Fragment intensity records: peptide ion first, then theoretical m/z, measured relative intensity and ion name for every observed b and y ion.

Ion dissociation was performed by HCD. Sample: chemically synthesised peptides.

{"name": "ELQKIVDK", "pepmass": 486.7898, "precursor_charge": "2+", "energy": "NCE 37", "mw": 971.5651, "data": [[147.113, 94, "y1"], [243.134, 11, "b2"], [262.140, 100, "y2"], [361.208, 54, "y3"], [365.727, 2, "y6 2+"], [371.193, 9, "b3"], [422.269, 8, "y7 2+"], [474.292, 45, "y4"], [499.287, 5, "b4"], [602.387, 37, "y5"], [612.372, 14, "b5"], [711.440, 4, "b6"], [730.446, 19, "y6"], [826.467, 4, "b7"]]}

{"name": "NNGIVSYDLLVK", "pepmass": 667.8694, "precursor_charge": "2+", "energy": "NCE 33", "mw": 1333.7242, "data": [[147.113, 16, "y1"], [229.093, 99, "b2"], [246.181, 15, "y2"], [286.115, 96, "b3"], [359.265, 16, "y3"], [399.199, 17, "b4"], [472.349, 16, "y4"], [498.267, 2, "b5"], [587.376, 10, "y5"], [750.440, 14, "y6"], [837.472, 65, "y7"], [936.540, 100, "y8"], [1049.624, 11, "y9"], [1106.646, 25, "y10"]]}

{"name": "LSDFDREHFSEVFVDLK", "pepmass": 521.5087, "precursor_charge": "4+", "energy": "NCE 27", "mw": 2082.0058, "data": [[147.113, 13, "y1"], [201.123, 9, "b2"], [237.650, 3, "y4 2+"], [260.197, 56, "y2"], [311.184, 8, "y5 2+"], [316.150, 2, "b3"], [360.718, 1, "y6 2+"], [375.224, 16, "y3"], [412.188, 2, "b10 3+"], [455.202, 4, "b11 3+"], [463.219, 1, "b4"], [474.292, 32, "y4"], [500.728, 8, "b8 2+"], [542.290, 1, "y9 2+"], [574.262, 10, "b9 2+"], [578.246, 1, "b5"], [589.962, 4, "y14 3+"], [617.778, 13, "b10 2+"], [621.361, 43, "y5"], [628.304, 20, "y15 3+"], [657.315, 100, "y16 3+"], [682.299, 78, "b11 2+"], [720.429, 10, "y6"], [731.833, 48, "b12 2+"], [753.391, 1, "y12 2+"], [805.368, 10, "b13 2+"], [810.904, 2, "y13 2+"], [849.472, 6, "y7"], [863.389, 1, "b7"], [884.439, 1, "y14 2+"], [912.415, 1, "b15 2+"], [936.504, 11, "y8"], [1000.448, 3, "b8"], [1083.572, 2, "y9"], [1147.517, 1, "b9"], [1363.591, 1, "b11"]]}

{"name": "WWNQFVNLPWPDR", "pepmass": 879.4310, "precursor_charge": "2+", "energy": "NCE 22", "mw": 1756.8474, "data": [[175.119, 7, "y1"], [373.166, 23, "b2"], [387.199, 52, "y3"], [487.209, 7, "b3"], [573.278, 8, "y4"], [615.267, 10, "b4"], [670.331, 100, "y5"], [693.352, 5, "y11 2+"], [762.336, 11, "b5"], [783.415, 21, "y6"], [786.391, 9, "y12 2+"], [861.404, 16, "b6"], [897.458, 44, "y7"], [975.447, 9, "b7"], [996.526, 31, "y8"], [1088.531, 27, "b8"], [1143.595, 25, "y9"], [1185.584, 2, "b9"], [1271.653, 12, "y10"], [1371.663, 18, "b10"], [1385.696, 46, "y11"]]}

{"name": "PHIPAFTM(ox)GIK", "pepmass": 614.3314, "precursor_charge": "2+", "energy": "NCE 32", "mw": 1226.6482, "data": [[147.113, 7, "y1"], [235.119, 100, "b2"], [260.197, 4, "y2"], [317.218, 1, "y3"], [348.203, 19, "b3"], [440.733, 1, "y8 2+"], [464.254, 2, "y4"], [565.301, 2, "y5"], [712.370, 1, "y6"], [880.460, 36, "y8"], [968.466, 1, "b9"], [993.544, 7, "y9"]]}